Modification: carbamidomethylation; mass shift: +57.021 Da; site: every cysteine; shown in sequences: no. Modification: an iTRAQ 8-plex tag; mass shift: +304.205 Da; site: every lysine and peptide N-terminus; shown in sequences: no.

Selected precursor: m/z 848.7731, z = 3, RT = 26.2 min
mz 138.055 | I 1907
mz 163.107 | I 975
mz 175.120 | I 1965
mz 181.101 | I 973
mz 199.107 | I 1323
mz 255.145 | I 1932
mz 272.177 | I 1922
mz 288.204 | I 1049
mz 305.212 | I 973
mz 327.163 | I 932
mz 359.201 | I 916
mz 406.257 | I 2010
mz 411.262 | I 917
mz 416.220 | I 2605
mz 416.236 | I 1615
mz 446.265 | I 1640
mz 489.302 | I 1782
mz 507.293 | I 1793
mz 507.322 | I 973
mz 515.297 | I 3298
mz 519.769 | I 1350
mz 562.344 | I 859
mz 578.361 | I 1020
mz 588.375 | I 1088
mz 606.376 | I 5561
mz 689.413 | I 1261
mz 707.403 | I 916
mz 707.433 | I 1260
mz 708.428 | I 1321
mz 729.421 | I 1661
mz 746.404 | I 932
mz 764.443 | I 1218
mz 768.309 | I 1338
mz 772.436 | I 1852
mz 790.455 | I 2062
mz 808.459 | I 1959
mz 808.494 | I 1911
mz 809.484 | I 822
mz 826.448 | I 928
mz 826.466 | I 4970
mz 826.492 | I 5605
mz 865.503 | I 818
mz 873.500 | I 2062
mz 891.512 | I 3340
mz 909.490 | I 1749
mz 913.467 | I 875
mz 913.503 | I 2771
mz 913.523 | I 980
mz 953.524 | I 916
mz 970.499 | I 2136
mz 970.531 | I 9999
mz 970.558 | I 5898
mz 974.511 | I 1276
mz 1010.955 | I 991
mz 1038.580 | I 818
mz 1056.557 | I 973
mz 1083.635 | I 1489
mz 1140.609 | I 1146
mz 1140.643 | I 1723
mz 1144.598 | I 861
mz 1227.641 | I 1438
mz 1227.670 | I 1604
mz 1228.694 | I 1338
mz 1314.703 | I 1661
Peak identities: 175.120 [y1 +R] | 359.201 [y3 +SP] | 416.220 [y4 +G] | 515.297 [y5 +V] | 729.421 [y7 +TI] | 826.466 [y8 +P] | 913.503 [y9 +S] | 970.531 [y10 +G] | 1083.635 [y11 +L] | 1140.643 [y12 +G] | 1227.670 [y13 +S] | 1314.703 [y14 +S] | 406.257 [b1 +T] | 606.376 [b3 +TV] | 707.433 [b4 +T] | 808.459 [b5 +T] | 1056.557 [b7 +TM(ox)] | 255.145 [y2-NH3] | 489.302 [b2-H2O] | 588.375 [b3-H2O] | 689.413 [b4-H2O] | 790.455 [b5-H2O] | 891.512 [b6-H2O] | 199.107 [PT internal] | 411.262 [PTIV internal] | 305.212 [tag ion]
Top candidate: TTVTTTM(ox)SSSSGLGSPTIVGSPR (high, 99%)
Calculated mass: 2543.3056 Da; Mass error: -3.2 ppm; Backbone bonds with an ion: 17 of 22; Protein: MARVEL domain-containing protein (MYADM, A0ABI7YKD4); Location: 8-30; Order taken from the database: T2-V3, T6-M7, T17-I18, S21-P22

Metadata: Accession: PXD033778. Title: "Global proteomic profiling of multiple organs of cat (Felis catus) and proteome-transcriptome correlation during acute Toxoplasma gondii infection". The sample derives from Felis catus. Recorded for this sample: time: 7 days post-infection. The proteins had been digested by trypsin. The measurements were made on TripleTOF 5600.